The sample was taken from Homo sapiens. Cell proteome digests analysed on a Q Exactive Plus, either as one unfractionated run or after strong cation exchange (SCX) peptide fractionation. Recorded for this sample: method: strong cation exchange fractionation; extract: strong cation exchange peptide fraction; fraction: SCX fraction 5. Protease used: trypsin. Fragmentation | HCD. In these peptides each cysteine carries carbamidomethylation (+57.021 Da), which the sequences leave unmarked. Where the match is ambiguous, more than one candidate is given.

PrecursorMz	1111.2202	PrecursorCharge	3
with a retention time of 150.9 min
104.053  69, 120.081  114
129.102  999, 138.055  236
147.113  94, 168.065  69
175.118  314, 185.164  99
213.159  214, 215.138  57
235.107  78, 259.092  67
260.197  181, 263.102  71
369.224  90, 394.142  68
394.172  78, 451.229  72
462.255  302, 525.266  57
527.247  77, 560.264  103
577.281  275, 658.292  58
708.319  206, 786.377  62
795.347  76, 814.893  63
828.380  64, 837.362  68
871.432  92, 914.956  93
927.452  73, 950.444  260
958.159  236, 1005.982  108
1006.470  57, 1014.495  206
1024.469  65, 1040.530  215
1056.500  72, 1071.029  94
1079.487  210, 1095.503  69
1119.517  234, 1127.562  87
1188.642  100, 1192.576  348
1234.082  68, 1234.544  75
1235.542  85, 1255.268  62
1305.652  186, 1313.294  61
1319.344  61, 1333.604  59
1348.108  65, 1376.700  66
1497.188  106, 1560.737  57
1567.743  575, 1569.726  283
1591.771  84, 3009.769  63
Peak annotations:
y1 +K 147.113
y2 +L 260.197
y4 +SD 462.255
y5 +N[Deamidated] 577.281
y6 +M 708.319
y7 +E 837.362
y8 +L 950.444
y9 +E 1079.487
y10 +L 1192.576
y11 +L 1305.652
y12 +A 1376.700
y14 +SQ 1591.771
b2 +IV 213.159
y1-18 129.102
y5-17 560.264
a2 185.164
imm. M 104.053
imm. F 120.081
Call: IVKPNGEKPDEFESGISQALLELEMN[Deamidated]SDLK
Match confidence: 0.90
Molecular formula: C145H235N35O52S | Calculated mass: 3330.6541 Da | Precursor mass error: -4.6 ppm | Share of listed intensity explained: 43% | Bonds covered: 13 of 29 | Protein's organism: Homo sapiens